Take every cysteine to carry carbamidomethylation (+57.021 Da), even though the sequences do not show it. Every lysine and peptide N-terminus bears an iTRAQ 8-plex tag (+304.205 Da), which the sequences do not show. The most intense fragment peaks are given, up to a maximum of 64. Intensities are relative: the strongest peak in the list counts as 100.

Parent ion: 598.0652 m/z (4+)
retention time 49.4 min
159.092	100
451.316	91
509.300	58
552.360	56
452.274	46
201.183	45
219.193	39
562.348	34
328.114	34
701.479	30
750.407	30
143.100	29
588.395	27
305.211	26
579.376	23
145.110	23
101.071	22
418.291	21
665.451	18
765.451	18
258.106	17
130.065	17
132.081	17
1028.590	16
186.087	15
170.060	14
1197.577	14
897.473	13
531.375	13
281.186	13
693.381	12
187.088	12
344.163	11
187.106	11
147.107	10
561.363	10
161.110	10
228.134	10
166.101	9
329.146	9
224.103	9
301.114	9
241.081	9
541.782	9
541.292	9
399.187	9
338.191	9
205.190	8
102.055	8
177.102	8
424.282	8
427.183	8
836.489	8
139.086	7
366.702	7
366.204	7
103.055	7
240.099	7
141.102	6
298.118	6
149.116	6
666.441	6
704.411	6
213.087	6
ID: FGPSGFNADVQEAWQK
Conf.: 0.99
Formula: C95[13C]14H161N27[15N]2O31
Theoretical neutral mass: 2388.2324 Da
Explained intensity: 45%
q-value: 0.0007
Protein match: Beta globin (Q8JH87)
Taxon: Ctenopharyngodon idella
Interpreted peaks: 451.316 -> y(1) +K, 579.376 -> y(2) +Q, 765.451 -> y(3) +W, 836.489 -> y(4) +A, 452.274 -> b(1) +F, 509.300 -> b(2) +G, 693.381 -> b(4) +PS, 750.407 -> b(5) +G, 897.473 -> b(6) +F, 1197.577 -> b(9) +NAD, 561.363 -> y(2)-H2O, 562.348 -> y(2)-NH3, 424.282 -> a(1), 301.114 -> internal NAD, 329.146 -> internal QEA, 101.071 -> imm Q, 102.055 -> imm E, 159.092 -> imm W, 305.211 -> tag ion

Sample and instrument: Proteins were cut into peptides with trypsin. Acquisition instrument: Q Exactive.